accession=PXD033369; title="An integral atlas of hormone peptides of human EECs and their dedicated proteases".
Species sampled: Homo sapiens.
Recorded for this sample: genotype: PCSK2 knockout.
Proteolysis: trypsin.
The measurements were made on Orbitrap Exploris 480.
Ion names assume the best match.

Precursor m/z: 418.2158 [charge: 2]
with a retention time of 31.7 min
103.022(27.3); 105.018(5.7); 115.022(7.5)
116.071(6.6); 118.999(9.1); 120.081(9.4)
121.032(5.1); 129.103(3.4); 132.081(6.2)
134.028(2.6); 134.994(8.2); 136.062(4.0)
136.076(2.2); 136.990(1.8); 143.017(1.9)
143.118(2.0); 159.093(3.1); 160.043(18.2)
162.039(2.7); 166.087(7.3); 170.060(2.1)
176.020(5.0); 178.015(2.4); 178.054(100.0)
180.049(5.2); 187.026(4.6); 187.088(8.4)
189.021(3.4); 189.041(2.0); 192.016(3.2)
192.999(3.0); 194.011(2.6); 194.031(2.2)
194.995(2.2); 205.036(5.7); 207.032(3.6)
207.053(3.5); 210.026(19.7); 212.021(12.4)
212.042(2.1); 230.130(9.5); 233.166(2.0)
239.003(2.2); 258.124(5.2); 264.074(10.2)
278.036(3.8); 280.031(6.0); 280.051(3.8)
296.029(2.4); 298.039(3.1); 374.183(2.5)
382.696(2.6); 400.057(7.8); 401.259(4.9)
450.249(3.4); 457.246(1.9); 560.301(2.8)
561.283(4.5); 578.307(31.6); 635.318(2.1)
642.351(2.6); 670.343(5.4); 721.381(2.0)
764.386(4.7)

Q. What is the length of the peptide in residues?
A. Number of residues: 7.

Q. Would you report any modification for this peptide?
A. No reportable modification.

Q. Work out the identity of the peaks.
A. y1 +F 166.087; y4 +RGA 450.249; y5 +Q 578.307; y6 +W 764.386; y6^2+ 382.696; b2 +AW 258.124; b6 670.343; y5-NH3 561.283; y6-NH3^2+ 374.183; a2 230.130; a6 642.351; immonium F 120.081; immonium W 159.093

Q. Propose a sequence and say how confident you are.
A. AWQRGAF [fairly high, 90%]

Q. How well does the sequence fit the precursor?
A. The calculated m/z comes out at 418.2141, for an error of +4.0 ppm.

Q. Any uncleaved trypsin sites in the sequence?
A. The enzyme failed to cut after R4, giving a count of 1.

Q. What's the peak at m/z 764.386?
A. m/z 764.386 is labelled y6, which refers to the last 6 residues (WQRGAF), charge 1+.